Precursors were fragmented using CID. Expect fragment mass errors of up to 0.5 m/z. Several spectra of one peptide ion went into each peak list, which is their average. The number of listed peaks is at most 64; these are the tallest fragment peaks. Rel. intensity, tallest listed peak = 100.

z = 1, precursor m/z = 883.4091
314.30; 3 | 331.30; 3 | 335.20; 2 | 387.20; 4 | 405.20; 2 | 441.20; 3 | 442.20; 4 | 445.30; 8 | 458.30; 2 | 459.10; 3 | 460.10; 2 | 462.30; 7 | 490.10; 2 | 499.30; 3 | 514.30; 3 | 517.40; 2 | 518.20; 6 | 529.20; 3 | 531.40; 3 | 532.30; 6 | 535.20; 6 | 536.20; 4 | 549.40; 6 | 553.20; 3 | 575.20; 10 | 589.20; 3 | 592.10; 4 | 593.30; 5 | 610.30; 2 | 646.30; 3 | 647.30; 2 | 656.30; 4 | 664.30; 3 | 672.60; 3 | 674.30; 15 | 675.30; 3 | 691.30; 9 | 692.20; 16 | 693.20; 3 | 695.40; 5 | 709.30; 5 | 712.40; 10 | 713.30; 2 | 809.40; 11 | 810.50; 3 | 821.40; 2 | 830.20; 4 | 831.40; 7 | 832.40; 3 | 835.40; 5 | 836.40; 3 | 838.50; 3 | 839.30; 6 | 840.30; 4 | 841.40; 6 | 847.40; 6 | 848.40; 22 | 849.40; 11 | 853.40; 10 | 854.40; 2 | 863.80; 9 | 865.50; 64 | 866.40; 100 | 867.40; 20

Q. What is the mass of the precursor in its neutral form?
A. Evaluating 1 × (m/z − 1.00728) gives 882.402 Da.

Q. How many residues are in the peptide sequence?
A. 8 residues.

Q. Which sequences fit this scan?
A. GNYSMGVR, near certain

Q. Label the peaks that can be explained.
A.
- b7-H2O, 691.30
- y6, 712.40
- y6 isotope, 713.30
- y7-NH3, 809.40
- y7-NH3 isotope, 810.50
- prec-H2O, 865.50
- prec-NH3, 866.40

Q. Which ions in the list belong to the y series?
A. y6.

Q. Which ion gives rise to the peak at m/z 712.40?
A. The peak at m/z 712.40 is the ion y6, which here means the last 6 residues (YSMGVR), charge 1+.